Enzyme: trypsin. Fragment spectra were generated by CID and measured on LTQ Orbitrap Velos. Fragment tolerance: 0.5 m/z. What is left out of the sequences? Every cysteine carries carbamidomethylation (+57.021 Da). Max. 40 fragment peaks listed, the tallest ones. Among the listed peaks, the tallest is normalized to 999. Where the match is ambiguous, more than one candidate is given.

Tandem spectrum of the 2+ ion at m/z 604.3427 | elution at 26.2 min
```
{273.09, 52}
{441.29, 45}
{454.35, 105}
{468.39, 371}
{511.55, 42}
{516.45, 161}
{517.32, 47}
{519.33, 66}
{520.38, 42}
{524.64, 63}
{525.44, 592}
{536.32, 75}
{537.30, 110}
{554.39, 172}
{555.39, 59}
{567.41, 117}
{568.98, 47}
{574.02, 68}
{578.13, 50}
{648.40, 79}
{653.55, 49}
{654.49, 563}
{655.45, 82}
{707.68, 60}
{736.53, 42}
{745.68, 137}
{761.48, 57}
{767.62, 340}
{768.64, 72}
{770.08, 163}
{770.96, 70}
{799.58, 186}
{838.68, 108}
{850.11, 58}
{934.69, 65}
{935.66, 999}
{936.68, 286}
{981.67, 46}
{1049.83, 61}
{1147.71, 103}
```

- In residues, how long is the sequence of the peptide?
  Residue count: 12.

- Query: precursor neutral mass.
  1206.671 Da; that is (m/z − 1.00728) times 2.

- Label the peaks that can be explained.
  m/z 273.09: b_3
m/z 441.29: b_5
m/z 454.35: y_4
m/z 468.39: y_9(2+)
m/z 516.45: y_10-H2O(2+)
m/z 525.44: y_10(2+)
m/z 536.32: b_6-H2O
m/z 537.30: b_6-NH3
m/z 554.39: b_6
m/z 555.39: b_6 isotope
m/z 567.41: y_5
m/z 568.98: y_11(2+)
m/z 654.49: y_6
m/z 655.45: y_6 isotope
m/z 736.53: b_8-H2O
m/z 767.62: y_7
m/z 768.64: y_7 isotope
m/z 838.68: y_8
m/z 935.66: y_9
m/z 936.68: y_9 isotope
m/z 1049.83: y_10

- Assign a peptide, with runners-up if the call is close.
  {"ASNPALSLDALK[Label:13C(6)15N(2)]": "very strong, 99%"}

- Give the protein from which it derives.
  Sal-like protein 4 (Sall4, Q8BX22), residues 280 to 291.

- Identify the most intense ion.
  The ion observed at m/z 935.66 is y_9. It represents the last 9 residues (PALSLDALK), charge 1+.

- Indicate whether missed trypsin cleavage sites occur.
  No, none.

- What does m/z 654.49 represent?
  m/z 654.49 is y_6: the last 6 residues (SLDALK), charge 1+.